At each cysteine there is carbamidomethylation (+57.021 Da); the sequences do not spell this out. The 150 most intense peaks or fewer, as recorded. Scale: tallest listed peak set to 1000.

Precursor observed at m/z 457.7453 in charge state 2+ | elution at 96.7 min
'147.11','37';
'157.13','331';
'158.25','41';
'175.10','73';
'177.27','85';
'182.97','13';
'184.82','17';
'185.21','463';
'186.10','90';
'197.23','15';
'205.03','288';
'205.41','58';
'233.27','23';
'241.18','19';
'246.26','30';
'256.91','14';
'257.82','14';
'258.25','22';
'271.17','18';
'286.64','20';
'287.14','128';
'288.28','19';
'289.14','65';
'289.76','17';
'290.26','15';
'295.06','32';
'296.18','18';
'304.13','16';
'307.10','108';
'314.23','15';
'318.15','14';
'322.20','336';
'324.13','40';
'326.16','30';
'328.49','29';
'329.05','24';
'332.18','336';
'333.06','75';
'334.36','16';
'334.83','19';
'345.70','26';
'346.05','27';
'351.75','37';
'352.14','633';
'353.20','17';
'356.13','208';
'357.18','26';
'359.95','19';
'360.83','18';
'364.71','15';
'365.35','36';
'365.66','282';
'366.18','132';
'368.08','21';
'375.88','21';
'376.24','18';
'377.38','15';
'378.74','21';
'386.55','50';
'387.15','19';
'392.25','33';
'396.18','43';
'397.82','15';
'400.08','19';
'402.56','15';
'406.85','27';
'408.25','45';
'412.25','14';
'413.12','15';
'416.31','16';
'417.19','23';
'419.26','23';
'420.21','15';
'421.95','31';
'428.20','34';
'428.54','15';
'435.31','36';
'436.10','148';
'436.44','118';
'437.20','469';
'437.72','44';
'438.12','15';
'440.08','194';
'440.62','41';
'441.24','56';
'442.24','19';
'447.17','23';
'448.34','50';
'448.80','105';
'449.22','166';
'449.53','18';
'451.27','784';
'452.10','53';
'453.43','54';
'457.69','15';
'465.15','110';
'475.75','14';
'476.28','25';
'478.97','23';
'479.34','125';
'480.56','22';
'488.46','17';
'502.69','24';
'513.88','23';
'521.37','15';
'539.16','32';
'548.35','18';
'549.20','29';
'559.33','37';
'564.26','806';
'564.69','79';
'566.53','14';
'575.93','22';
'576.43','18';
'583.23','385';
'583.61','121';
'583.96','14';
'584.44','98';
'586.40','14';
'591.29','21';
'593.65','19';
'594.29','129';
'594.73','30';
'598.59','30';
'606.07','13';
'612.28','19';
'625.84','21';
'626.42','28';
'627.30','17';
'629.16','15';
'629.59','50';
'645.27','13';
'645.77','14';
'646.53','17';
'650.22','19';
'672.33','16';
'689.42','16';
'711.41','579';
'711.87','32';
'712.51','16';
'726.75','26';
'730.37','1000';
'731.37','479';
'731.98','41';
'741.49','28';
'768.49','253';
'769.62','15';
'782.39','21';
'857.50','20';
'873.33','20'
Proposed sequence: ALFFFNR
Confidence: very high
Other candidates: nothing close
Modified residues: none | Error: -5.4 ppm | Matched intensity: 31% | Bond coverage: 5 of 6 | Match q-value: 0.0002 | Protein: FAD-binding PCMH-type domain-containing protein (AB1Y20_007268, A0AB34IX54) | Taxon: Prymnesium parvum
Peak labels: a(2)+ = 157.13; y(1)+ = 175.10; b(2)+ = 185.21; y(2)+ = 289.14; b(3)+ = 332.18; y(5)++ = 365.66; y(3)-NH3+ = 419.26; y(3)+ = 436.10; precursor-H2O++ = 448.80; b(4)+ = 479.34; y(4)+ = 583.23; b(5)+ = 626.42; y(5)+ = 730.37; y(5)+ isotope = 731.37

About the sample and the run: The sample under study is from Prymnesium parvum. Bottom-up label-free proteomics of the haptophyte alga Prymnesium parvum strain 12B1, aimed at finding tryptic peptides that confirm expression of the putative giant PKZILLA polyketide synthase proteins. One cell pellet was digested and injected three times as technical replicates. Recorded for this sample: strain: 12B1; material: lyophilized cell pellet; extract: tryptic peptides (urea/SDS lysate). Digestion of the proteins employed trypsin. Instrument and fragmentation method: Orbitrap Fusion, CID. Fragments were measured at unit resolution, so match them within 0.5 m/z.